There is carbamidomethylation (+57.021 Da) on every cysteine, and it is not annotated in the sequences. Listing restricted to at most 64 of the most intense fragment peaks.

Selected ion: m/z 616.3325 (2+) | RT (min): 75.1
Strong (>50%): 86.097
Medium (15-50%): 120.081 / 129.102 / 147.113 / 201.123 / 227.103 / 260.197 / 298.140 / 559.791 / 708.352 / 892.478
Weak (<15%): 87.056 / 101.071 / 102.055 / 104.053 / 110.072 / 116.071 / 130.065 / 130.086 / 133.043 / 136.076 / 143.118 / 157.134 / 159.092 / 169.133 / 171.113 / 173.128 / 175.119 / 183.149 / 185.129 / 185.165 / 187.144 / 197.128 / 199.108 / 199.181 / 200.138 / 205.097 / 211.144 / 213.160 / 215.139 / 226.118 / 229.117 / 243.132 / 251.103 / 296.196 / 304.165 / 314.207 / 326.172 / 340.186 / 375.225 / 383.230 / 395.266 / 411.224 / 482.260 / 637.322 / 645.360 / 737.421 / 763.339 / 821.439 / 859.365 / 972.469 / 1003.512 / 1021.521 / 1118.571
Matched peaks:
- y1, 147.113
- y2, 260.197
- y3, 375.225
- y5, 637.322
- y6, 708.352
- y7, 821.439
- y8, 892.478
- y9, 1021.521
- y10, 1118.571
- y10(2+), 559.791
- b2, 211.144
- b3, 340.186
- b4, 411.224
- b9, 972.469
- y1-18, 129.102
- y1-17, 130.086
- y9-18, 1003.512
- a2, 183.149
- a4, 383.230
- int AL-28, 157.134
- int AL, 185.129
- int PE-28, 199.108
- int DI-28, 201.123
- int PE, 227.103
- int DI, 229.117
- int PEA, 298.140
- int PEALA, 482.260
- immonium L/I, 86.097
- immonium E, 102.055
- immonium F, 120.081
Possible peptides:
1) IPEALAFDDIK, probability 0.99
Chemical formula: C57H90N12O18
Theoretical neutral mass: 1230.6496 Da
Cleavages seen: 9 of 10

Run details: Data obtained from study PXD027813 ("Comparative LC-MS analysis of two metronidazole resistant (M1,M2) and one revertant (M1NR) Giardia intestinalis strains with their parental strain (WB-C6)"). Organism(s): Giardia lamblia ATCC 50803. Experimental condition: material: trophozoite cells; medium: TYI-S-33; strain: WB-C6; genotype: parental, metronidazole sensitive. Proteins were subjected to digestion with trypsin. Instrument: Q Exactive Plus (fragmentation by HCD).